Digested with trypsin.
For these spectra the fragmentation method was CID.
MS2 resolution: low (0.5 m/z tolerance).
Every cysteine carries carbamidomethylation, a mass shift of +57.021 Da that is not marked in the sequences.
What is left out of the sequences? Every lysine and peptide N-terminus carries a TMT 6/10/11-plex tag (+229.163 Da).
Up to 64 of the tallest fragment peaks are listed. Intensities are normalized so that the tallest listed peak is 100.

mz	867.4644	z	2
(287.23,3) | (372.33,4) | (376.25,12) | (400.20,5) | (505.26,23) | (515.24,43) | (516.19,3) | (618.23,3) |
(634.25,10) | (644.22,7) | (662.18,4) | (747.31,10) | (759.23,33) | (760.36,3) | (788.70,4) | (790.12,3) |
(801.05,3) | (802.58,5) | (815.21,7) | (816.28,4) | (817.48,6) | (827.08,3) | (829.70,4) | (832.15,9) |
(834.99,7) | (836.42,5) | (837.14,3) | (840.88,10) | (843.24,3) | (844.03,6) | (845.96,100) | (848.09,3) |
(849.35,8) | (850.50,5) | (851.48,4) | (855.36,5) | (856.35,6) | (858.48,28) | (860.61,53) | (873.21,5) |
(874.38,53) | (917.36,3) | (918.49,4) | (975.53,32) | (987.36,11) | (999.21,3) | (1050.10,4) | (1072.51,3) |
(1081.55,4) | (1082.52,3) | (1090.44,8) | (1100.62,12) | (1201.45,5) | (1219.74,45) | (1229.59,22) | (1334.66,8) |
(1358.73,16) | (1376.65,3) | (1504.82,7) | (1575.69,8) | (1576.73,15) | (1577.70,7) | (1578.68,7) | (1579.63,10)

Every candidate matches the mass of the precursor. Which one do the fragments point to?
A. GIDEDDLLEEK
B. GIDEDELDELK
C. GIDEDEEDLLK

The answer is GIDEDDLLEEK, option A.

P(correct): 99%
Ion assignments:
860.61,y5
874.38,b6
1219.74,y8
515.24,b3
759.23,b5
975.53,y6
858.48,p-H2O++
505.26,y2
1229.59,b9
1358.73,b10
376.25,y1
1100.62,b8
987.36,b7
747.31,y4
634.25,y3
1090.44,y7
1334.66,y9
644.22,b4
856.35,b6-H2O
400.20,b2
372.33,a2
760.36,b5 isotope
516.19,b3 isotope
287.23,b1